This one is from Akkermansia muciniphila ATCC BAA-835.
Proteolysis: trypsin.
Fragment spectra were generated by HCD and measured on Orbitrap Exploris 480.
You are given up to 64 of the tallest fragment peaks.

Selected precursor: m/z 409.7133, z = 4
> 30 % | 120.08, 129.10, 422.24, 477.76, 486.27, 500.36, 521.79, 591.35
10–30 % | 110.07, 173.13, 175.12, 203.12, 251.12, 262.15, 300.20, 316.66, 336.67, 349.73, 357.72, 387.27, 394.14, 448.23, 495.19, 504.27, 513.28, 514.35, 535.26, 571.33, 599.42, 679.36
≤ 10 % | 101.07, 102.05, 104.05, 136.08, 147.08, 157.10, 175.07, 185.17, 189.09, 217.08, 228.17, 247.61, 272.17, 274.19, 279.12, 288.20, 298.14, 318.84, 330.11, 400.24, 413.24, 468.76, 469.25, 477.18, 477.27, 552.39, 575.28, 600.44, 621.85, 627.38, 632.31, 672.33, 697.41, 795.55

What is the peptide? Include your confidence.
FMDTVAQETGKRPR
Est. probability: 99%
Next best: none in contention

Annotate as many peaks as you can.
mz,ion
101.07,imm(Q)
102.05,imm(E)
104.05,imm(M)
120.08,imm(F)
175.12,y_1
189.09,int(DT-CO)
217.08,int(DT)
251.12,a_2
272.17,y_2
279.12,b_2
357.72,y_6++
394.14,b_3
413.24,y_7-H2O++
422.24,y_7++
477.18,b_4-H2O
477.27,y_8-H2O++
477.76,y_8-NH3++
486.27,y_8++
495.19,b_4
513.28,y_9-NH3++
521.79,y_9++
571.33,y_10++
621.85,y_11++
679.36,y_12++
697.41,y_6-NH3
Apparently also in the isolation window: SSKKPVVLVIR [z=3] - b_2 175.07, y_2 288.20, y_3 387.27, y_4 500.36, y_5 599.42, b_6 627.38, y_7 795.55